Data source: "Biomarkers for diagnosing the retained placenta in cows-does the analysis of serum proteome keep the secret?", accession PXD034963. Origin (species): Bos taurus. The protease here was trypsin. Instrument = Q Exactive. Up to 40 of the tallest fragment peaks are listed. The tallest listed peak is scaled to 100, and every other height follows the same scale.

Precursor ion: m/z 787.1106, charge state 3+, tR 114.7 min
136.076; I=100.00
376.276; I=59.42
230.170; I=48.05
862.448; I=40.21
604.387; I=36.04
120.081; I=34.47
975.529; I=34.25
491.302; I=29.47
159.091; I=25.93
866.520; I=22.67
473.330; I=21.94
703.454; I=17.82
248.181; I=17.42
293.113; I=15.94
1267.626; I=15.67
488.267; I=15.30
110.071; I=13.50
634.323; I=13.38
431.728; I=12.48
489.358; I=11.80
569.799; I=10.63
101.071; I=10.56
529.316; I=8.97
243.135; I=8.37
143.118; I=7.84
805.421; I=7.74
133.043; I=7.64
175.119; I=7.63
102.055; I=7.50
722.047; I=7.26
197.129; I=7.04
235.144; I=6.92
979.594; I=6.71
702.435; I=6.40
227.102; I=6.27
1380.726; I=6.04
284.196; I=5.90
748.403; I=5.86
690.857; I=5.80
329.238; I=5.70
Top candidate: (tmt)-SSSGSLGGLYELIYVLDK(tmt) (firm, 99%)
Modifications: a TMT 6/10/11-plex tag on the N-terminus and a TMT 6/10/11-plex tag on K18 | Elemental formula: C102[13C]8H177N21[15N]2O33 | Theoretical neutral mass: 2358.3088 Da | Precursor error: +0.5 ppm | Backbone bonds with an ion: 11 of 17 | Protein: Complement component C9 (C9, Q3MHN2) | Residues: 352-369
Ions assigned: 376.276 -> y1, 491.302 -> y2, 604.387 -> y3, 703.454 -> y4, 866.520 -> y5, 979.594 -> y6, 748.403 -> b6, 805.421 -> b7, 862.448 -> b8, 975.529 -> b9, 1267.626 -> b11, 1380.726 -> b12, 243.135 -> EL internal, 293.113 -> YE internal, 102.055 -> immonium E, 136.076 -> immonium Y, 230.170 -> cleaved tag